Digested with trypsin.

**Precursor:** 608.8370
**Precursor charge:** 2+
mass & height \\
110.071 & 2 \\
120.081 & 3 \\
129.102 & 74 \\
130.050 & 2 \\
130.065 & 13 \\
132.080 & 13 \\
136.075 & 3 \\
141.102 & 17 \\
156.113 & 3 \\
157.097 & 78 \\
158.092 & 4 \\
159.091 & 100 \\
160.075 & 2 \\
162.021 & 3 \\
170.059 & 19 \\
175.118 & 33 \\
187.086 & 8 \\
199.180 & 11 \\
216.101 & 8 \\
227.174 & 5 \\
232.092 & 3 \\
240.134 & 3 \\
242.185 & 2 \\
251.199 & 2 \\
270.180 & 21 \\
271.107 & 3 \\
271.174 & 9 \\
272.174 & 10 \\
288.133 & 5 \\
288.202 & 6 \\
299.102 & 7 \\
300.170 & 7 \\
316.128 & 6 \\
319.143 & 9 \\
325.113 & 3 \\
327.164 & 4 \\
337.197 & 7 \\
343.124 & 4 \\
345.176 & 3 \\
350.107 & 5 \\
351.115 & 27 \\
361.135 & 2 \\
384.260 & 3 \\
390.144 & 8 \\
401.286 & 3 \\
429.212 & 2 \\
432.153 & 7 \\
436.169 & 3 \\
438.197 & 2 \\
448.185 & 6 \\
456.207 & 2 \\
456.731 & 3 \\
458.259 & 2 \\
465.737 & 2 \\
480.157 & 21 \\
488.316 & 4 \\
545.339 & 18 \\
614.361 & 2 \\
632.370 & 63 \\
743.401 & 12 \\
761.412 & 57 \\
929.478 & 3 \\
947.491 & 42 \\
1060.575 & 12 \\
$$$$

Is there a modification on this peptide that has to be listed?
Yes. Present: carbamylation on the N-terminus.

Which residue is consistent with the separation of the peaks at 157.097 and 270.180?
A difference of 113.083 is observed; it matches leucine or isoleucine (L/I), residue mass 113.084.

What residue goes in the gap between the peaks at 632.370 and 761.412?
The observed gap, 129.042, agrees with the residue mass of glutamate (E), 129.043.

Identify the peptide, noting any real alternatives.
[+43.0058]-LLWESGSLLR (90%)

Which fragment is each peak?
129.10 -> a1 | 157.10 -> b1 | 158.09 -> y1-NH3 | 159.09 -> immonium W | 175.12 -> y1 | 199.18 -> int. LL-CO | 227.17 -> int. LL | 232.09 -> int. SGS | 242.19 -> a2 | 270.18 -> b2 | 271.17 -> y2-NH3 | 272.17 -> int. LW-CO | 288.13 -> int. WE-CO | 288.20 -> y2 | 300.17 -> int. LW | 316.13 -> int. WE | 345.18 -> int. SGSL | 361.14 -> int. ESGS | 384.26 -> y3-NH3 | 401.29 -> y3 | 429.21 -> int. LWE | 465.74 -> y8-NH3²⁺ | 488.32 -> y4 | 545.34 -> y5 | 614.36 -> y6-H2O | 632.37 -> y6 | 743.40 -> y7-H2O | 761.41 -> y7 | 929.48 -> b8 | 947.49 -> y8 | 1060.58 -> y9

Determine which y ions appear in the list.
y1, y2, y3, y4, y5, y6, y7, y8 and y9.

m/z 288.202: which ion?
The peak at m/z 288.202 is assigned to y2, which represents the last 2 residues (LR), charge 1+.